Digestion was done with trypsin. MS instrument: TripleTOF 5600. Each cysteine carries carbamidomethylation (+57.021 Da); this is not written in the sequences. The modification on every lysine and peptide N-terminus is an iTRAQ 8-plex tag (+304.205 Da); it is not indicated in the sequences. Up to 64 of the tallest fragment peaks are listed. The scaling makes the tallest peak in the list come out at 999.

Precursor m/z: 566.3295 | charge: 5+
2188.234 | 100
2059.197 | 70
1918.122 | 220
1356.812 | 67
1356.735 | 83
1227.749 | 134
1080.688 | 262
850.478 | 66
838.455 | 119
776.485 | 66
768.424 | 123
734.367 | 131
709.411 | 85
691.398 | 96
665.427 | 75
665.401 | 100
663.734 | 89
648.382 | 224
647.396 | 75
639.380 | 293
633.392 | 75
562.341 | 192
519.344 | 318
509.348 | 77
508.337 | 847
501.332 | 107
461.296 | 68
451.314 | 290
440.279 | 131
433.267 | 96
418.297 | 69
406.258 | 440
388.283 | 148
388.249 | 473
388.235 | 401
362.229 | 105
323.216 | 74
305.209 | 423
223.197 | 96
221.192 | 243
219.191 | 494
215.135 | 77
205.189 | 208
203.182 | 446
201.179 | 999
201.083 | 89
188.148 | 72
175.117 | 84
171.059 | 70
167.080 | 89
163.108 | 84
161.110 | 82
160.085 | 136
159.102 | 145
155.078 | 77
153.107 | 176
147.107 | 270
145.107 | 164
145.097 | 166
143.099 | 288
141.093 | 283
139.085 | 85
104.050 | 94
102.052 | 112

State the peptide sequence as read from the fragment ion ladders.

Precursor: m/z 566.3295; charge: 5+; neutral mass: 2826.611 Da.

y ladder (C-terminus first), start = water + proton (19.018):
y1 451.314: +432.296 = K(+304.21)
y2 508.337: +57.023 = G
y3 639.380: +131.043 = M
y4 768.424: +129.044 = E
Taking the last y ion from MH+ leaves 2059.19 = a stretch that the mass alone does not identify

b-ion ladder, read starting at the N-terminus, from a single proton (1.007):
b1 406.258: +405.251 = T with the terminal +304.21
b2 519.344: +113.086 = L/I
b3 648.382: +129.038 = E
b4 1080.688: +432.306 = K(+304.21)
b5 1227.749: +147.061 = F
b? 1918.122: +690.373 = a stretch that the mass alone does not identify

Joining the ladders at b 1918.122 and y 768.424: 142.08 = perhaps A + A

These steps get as far as TLEKF[gap 690.373][gap 142.08]EMGK, leaving the gaps open. Each L may be isoleucine.

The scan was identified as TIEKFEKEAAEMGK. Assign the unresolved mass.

EK[+304.2054]E weighs 690.386, for the gap of 690.373.
AA weighs 142.074, for the gap of 142.08.
The peptide's calculated mass is 2826.624 Da.

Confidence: 99%
Identified fragments: 451.314 -> y1, 508.337 -> y2, 639.380 -> y3, 768.424 -> y4, 406.258 -> b1, 519.344 -> b2, 648.382 -> b3, 1080.688 -> b4, 1227.749 -> b5, 1356.812 -> b6, 1918.122 -> b8, 663.734 -> b9+++, 501.332 -> b2-H2O, 709.411 -> int(EKF), 838.455 -> int(EKFE), 104.050 -> imm M, 305.209 -> tag ion